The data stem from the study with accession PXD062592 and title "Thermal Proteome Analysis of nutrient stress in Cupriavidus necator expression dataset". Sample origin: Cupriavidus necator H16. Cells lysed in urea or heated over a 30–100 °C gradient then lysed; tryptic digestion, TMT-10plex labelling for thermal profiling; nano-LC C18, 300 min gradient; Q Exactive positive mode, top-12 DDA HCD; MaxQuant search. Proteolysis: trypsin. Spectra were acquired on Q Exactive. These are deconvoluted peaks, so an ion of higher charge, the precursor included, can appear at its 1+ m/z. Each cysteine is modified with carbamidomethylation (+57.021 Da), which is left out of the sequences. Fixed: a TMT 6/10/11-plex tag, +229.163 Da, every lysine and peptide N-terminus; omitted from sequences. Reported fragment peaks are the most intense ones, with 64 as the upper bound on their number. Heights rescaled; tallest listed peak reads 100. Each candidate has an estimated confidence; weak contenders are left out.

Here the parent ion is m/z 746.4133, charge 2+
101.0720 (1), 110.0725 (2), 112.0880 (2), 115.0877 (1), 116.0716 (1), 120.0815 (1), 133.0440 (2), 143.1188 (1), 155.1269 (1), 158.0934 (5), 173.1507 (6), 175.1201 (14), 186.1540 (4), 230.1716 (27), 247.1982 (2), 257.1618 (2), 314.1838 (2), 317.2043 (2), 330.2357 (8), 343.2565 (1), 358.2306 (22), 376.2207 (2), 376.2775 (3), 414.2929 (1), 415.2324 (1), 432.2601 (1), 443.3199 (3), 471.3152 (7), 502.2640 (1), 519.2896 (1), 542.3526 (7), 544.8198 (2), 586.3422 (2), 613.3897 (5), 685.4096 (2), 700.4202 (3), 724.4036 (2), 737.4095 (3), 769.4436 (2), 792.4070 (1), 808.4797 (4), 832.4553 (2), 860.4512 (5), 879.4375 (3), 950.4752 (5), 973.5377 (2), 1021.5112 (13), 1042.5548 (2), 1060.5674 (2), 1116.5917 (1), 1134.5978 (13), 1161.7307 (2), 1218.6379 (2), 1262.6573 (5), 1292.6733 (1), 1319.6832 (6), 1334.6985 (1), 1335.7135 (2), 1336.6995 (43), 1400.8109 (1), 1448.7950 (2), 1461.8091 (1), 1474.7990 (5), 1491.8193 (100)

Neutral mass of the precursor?
Result 1490.812 Da; calc: (m/z − 1.00728) × 2.

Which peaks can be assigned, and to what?
101.0720: Q immonium, 112.0880: R-NH3 immonium, 133.0440: C(cam) immonium, 158.0934: y1-NH3+, 175.1201: y1+, 230.1716: tag ion, 257.1618: y2-NH3+, 314.1838: y3-NH3+, 330.2357: a1+, 358.2306: b1+, 415.2324: y4-NH3+, 432.2601: y4+, 443.3199: a2+, 471.3152: b2+, 502.2640: y5-NH3+, 519.2896: y5+, 542.3526: b3+, 613.3897: b4+, 700.4202: b5+, 737.4095: p-H2O++, 792.4070: y7+, 832.4553: a6+, 860.4512: b6+, 879.4375: y8+, 950.4752: y9+, 973.5377: b7+, 1021.5112: y10+, 1042.5548: b8-H2O+, 1060.5674: b8+, 1116.5917: y11-H2O+, 1134.5978: y11+, 1218.6379: b10+, 1491.8193: p+

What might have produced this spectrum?
QIAASCLSTGVR (0.99)

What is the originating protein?
Complex I NDUFA9 subunit family protein (H16_A0251, Q0KF18), residues 123 to 134.